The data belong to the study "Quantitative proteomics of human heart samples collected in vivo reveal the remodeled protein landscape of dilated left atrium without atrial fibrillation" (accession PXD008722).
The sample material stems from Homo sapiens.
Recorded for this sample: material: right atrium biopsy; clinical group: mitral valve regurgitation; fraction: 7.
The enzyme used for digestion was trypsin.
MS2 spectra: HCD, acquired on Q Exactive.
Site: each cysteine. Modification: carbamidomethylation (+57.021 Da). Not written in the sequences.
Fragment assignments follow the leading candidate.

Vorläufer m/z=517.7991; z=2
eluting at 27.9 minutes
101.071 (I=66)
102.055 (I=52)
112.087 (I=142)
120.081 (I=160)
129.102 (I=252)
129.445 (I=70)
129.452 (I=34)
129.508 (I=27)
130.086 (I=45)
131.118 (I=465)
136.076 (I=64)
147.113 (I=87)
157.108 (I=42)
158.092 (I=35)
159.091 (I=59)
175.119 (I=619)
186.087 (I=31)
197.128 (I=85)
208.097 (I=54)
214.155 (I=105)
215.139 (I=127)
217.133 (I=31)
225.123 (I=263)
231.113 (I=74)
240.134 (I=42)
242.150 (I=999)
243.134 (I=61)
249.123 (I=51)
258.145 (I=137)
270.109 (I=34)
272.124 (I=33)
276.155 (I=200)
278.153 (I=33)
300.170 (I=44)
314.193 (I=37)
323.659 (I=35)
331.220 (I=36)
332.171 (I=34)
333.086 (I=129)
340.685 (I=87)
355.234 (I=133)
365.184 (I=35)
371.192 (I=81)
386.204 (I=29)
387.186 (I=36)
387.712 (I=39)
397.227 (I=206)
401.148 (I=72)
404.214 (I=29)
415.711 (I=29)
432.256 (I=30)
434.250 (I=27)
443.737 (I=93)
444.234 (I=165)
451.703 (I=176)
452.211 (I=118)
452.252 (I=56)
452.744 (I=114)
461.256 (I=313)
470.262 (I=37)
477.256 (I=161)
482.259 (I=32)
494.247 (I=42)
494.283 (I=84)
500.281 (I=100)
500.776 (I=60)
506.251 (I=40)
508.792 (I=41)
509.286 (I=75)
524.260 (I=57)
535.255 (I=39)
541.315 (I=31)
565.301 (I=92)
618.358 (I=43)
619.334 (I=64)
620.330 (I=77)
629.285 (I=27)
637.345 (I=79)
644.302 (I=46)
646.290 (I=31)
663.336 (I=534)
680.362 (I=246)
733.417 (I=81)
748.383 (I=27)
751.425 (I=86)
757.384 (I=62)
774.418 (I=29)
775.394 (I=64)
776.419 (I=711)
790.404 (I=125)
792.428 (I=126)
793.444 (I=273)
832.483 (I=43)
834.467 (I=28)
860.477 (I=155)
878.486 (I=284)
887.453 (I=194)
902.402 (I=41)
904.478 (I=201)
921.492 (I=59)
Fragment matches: 242.150 b2, 776.419 y5-NH3, 175.119 y1, 663.336 y4-NH3, 461.256 y6^2, 793.444 y5, 225.123 b2-NH3, 680.362 y4, 397.227 y5^2, 904.478 y6-NH3, 477.256 y3-NH3, 860.477 b6, 112.087 immonium R-NH3, 355.234 b3, 452.744 y6-NH3^2, 214.155 a2, 340.685 y4^2, 494.283 y3, 509.286 prec-NH3^2, 101.071 immonium Q, 619.334 IWYR internal, 136.076 immonium Y, 159.091 immonium W, 300.170 IW internal, 832.483 a6, 157.108 y1-H2O, 508.792 prec-H2O^2, 506.251 WYR internal, 314.193 y2-NH3, 331.220 y2, 158.092 y1-NH3, 332.171 y4-NH3^2, 541.315 b4
Candidate sequences:
1) LQIWYRR - confident, 99%
PTMs: none
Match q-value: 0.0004
Precursor neutral mass: 1033.584 Da
Order taken from the database: none
Looks chimeric with: LEQVLSSMK, charge 2, m/z 517.78; its peaks: 147.113 y1, 243.134 b2, 278.153 y2, 365.184 y3, 371.192 b3, 470.262 b4, 565.301 y5, 792.428 y7